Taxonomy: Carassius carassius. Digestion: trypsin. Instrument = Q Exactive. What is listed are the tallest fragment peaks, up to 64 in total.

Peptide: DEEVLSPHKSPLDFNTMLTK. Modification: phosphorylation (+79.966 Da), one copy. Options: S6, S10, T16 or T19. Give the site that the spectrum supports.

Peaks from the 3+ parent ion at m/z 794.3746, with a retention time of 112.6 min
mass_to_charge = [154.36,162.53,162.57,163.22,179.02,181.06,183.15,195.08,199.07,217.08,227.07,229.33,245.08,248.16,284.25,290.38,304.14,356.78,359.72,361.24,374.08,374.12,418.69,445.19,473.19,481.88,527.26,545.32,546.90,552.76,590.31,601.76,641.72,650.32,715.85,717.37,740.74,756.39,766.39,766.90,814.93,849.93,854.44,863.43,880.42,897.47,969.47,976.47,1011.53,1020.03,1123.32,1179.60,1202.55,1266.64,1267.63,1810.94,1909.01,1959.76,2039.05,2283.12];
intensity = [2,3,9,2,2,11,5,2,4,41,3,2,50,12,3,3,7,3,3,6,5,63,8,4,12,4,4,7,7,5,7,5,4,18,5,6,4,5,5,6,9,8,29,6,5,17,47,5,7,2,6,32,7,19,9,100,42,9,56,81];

Checked against y13^2 at 766.39, y14^2 at 814.93 and y11 at 1266.64: S6 fits, no fit for S10. Fits S6, not T16: y7 at 854.44, y8 at 969.47 and y10 at 1179.60. S6, not T19, is consistent with y7 at 854.44, y8 at 969.47 and y10 at 1179.60. The modification is on S6: DEEVLS[Phospho]PHKSPLDFNTMLTK.

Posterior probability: 99%
Assigned peaks: a2 (217.08) | b2-H2O (227.07) | b2 (245.08) | y2 (248.16) | y3 (361.24) | b3 (374.12) | b4 (473.19) | b10-H3PO4^2 (552.76) | y10^2 (590.31) | b10^2 (601.76) | y13^2 (766.39) | y14^2 (814.93) | y7 (854.44) | y8 (969.47) | y18-H3PO4^2 (1020.03) | y10 (1179.60) | y11 (1266.64) | y16-H3PO4 (1810.94) | y18-H3PO4 (2039.05)